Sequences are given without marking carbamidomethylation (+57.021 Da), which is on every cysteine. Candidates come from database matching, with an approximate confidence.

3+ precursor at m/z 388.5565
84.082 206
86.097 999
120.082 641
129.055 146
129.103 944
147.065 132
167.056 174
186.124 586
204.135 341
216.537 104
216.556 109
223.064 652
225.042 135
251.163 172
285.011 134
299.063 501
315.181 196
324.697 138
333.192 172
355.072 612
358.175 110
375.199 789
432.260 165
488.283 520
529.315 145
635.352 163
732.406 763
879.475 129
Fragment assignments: y(2) (204.14), y(4) (375.20), y(5) (488.28), y(6) (635.35), y(7) (732.41), y(8) (879.48), b(4) (432.26), b(5) (529.32), y(2)-H2O (186.12), y(4)-NH3 (358.18), a(2) (129.10), internal GKF (333.19), immonium K-NH3 (84.08), immonium L/I (86.10), immonium F (120.08)
Proposed peptide: VGKFPFIGNGK
P(correct): 0.99
PTMs: none | Elemental formula: C56H86N14O13 | Theoretical neutral mass: 1162.6499 Da | Error: -1.9 ppm | Matched intensity: 68% | Bonds covered: 6 of 10 | Neutral mass: 1162.648 Da | Residues whose order the peaks leave open: V1-K3, G8-N9, G10-K11

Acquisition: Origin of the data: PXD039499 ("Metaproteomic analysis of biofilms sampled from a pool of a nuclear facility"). Recorded for this sample: organism: biofilm bacterial community (Sphingomonas, Caulobacter, Acidovorax); material: biofilm scraped from pool wall; setting: storage pool for radioactive materials in a nuclear facility. Enzyme: trypsin. The instrument was Q Exactive HF.